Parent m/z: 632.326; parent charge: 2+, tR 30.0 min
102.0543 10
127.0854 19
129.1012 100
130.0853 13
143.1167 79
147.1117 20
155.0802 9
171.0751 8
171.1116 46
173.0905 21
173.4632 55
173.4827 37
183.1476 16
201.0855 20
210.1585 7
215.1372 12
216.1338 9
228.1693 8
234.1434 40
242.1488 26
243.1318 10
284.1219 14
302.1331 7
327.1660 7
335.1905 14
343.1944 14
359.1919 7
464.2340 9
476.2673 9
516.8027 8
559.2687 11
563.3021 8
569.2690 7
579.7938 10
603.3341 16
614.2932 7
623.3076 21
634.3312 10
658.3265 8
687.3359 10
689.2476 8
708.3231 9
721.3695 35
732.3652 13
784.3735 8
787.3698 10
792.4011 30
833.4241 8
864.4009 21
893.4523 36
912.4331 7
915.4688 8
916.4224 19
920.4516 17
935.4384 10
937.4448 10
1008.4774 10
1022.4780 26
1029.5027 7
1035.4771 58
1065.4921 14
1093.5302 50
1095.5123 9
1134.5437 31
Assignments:
- 147.1117: y1
- 234.1434: y2
- 335.1905: y3
- 464.2340: y4
- 563.3021: y5
- 634.3312: y6
- 721.3695: y7
- 792.4011: y8
- 893.4523: y9
- 1093.5302: y11
- 171.1116: b2
- 242.1488: b3
- 129.1012: y1-H2O
- 130.0853: y1-NH3
- 216.1338: y2-H2O
- 143.1167: a2
- 284.1219: internal-AET-H2O
- 302.1331: internal-AET
- 102.0543: imm E
Peptide call: AVAETASAVETSK
Chance of being right: 99%
Elemental formula: C52H90N14O22
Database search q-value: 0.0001
Measured neutral mass: 1262.637 Da
Order taken from the database: A1-V2

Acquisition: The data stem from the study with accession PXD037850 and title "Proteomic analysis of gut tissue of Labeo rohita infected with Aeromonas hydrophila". organism=Labeo rohita. Conditions of this sample: material: intestine tissue; treatment: vehicle (PBS injection); time: 48 hours post infection. Protease for the digest: trypsin. MS2 spectra: HCD, acquired on Orbitrap Fusion.